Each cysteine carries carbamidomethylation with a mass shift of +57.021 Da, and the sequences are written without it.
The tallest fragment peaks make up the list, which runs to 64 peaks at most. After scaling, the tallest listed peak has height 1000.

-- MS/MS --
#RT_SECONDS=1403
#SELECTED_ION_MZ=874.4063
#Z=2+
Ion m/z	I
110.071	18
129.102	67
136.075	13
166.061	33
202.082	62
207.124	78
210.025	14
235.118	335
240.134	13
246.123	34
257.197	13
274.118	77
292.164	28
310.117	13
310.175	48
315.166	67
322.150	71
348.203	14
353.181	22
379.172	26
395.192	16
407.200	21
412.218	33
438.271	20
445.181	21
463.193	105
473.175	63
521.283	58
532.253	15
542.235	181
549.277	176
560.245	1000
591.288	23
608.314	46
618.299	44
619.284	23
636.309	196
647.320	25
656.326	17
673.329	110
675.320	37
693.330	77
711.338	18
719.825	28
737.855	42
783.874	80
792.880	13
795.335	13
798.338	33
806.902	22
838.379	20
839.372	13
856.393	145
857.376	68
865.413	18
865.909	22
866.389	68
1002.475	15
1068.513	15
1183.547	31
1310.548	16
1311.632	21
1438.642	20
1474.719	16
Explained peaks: Imm-Y 136.075 | a2+ 246.123 | b2+ 274.118 | y2-H2O+ 292.164 | y2+ 310.175 | y3+ 438.271 | y10-H2O++ 647.320 | y10++ 656.326 | b11++ 719.825 | y11++ 737.855 | b12++ 783.874 | b6+ 795.335 | precursor-H2O++ 865.413 | precursor-H2O++ 13C 865.909 | y8+ 1068.513 | y9+ 1183.547 | b10+ 1310.548 | y10+ 1311.632 | b11+ 1438.642
Likeliest peptide: SWYKDDEEKEKKY
Est. probability: 90%
Other possibilities: none close
Bond coverage: 8 of 12; Observed mass: 1746.798 Da; Order not shown by the fragments: S1-W2, E7-E10

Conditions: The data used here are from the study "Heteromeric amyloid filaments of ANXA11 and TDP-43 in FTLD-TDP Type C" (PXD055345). Taxon: Homo sapiens. Conditions of this sample: material: prefrontal cortex, sarkosyl-insoluble filament extract; clinical group: FTLD-TDP type C; extract: sarkosyl-insoluble, chymotrypsin digest; fraction: 1. Proteolysis: chymotrypsin. Spectra from Q Exactive Plus, fragmentation method HCD.